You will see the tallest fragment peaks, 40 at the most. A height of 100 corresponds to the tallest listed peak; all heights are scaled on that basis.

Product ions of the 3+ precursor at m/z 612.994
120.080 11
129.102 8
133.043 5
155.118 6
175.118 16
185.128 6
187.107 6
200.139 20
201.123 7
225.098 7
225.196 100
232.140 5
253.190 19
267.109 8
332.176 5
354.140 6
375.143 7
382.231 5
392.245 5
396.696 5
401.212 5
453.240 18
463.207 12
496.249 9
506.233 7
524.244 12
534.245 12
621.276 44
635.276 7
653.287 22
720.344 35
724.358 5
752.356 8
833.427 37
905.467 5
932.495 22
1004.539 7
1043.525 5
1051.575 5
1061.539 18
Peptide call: (+26)-LIEGLSHEVIVSAAC(cam)GR
Reliability: high
Mods: an acetaldehyde adduct on the N-terminus and carbamidomethylation on C15 | Calculated monoisotopic mass: 1835.9564 Da | Matched intensity: 74% | Protein match: Protein RCC2 (RCC2, Q9P258) | Precursor neutral mass: 1835.960 Da | Stretches of unproven order: L1-I2, G4-H7, A14-C15
Ion assignments:
120.080 11 unassigned
129.102 8 unassigned
133.043 5 Imm-C(cam)
155.118 6 unassigned
175.118 16 y(1)
185.128 6 unassigned
187.107 6 int. VS
200.139 20 unassigned
201.123 7 int. LS
225.098 7 int. SH
225.196 100 a(2)
232.140 5 y(2)
253.190 19 b(2)
267.109 8 int. HE
332.176 5 unassigned
354.140 6 int. SHE
375.143 7 y(3)-NH3
382.231 5 b(3)
392.245 5 unassigned
396.696 5 unassigned
401.212 5 unassigned
453.240 18 b(8)(2+)
463.207 12 y(4)
496.249 9 unassigned
506.233 7 unassigned
524.244 12 unassigned
534.245 12 y(5)
621.276 44 y(6)
635.276 7 unassigned
653.287 22 unassigned
720.344 35 y(7)
724.358 5 unassigned
752.356 8 unassigned
833.427 37 y(8)
905.467 5 b(8)
932.495 22 y(9)
1004.539 7 b(9)
1043.525 5 y(10)-H2O
1051.575 5 unassigned
1061.539 18 y(10)

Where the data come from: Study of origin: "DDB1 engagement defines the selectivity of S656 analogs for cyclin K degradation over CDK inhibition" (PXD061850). Species sampled: Homo sapiens. Sample details: strain: OCI-AML5; material: cells. Cleavage enzyme: trypsin. Acquisition details: instrument Q Exactive HF, fragmentation HCD.